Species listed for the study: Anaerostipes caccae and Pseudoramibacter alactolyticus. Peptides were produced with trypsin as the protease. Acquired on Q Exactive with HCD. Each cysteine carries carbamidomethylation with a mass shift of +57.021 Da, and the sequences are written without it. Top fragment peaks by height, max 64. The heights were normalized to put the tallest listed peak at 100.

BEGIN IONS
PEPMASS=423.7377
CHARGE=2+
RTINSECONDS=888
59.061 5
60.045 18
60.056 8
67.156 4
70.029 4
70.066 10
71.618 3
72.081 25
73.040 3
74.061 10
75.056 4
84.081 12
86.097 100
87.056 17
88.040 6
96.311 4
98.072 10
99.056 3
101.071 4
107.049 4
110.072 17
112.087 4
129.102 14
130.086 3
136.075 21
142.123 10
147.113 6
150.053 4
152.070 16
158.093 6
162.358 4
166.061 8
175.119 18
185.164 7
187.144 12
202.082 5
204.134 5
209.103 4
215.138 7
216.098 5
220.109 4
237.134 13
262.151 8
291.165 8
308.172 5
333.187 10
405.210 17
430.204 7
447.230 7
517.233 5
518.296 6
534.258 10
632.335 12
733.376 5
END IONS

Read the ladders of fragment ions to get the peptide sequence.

With a charge of 2+, the precursor at m/z 423.7377 amounts to 845.461 Da as a neutral molecule.

y series read C-terminus first; origin at water plus a proton (19.018):
y1 147.113: +128.095 = K
y2 204.134: +57.021 = G
y3 291.165: +87.031 = S
y4 405.210: +114.045 = N
y5 518.296: +113.086 = L/I
y6 632.335: +114.039 = N
y7 733.376: +101.041 = T
From the final y ion to the whole peptide (MH+): 113.09 = L/I

The matched peptide is LTNINSGK, calculated mass 845.461 Da. Telling L from I takes more than these masses.

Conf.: confident
Explained peaks: y1 147.113 | y2 204.134 | y3 291.165 | y4 405.210 | y5 518.296 | y6 632.335 | y7 733.376 | b2 215.138 | y1-18 129.102 | y1-17 130.086 | a2 187.144 | imm. S 60.045 | imm. T 74.061 | imm. K-17 84.081 | imm. L/I 86.097 | imm. N 87.056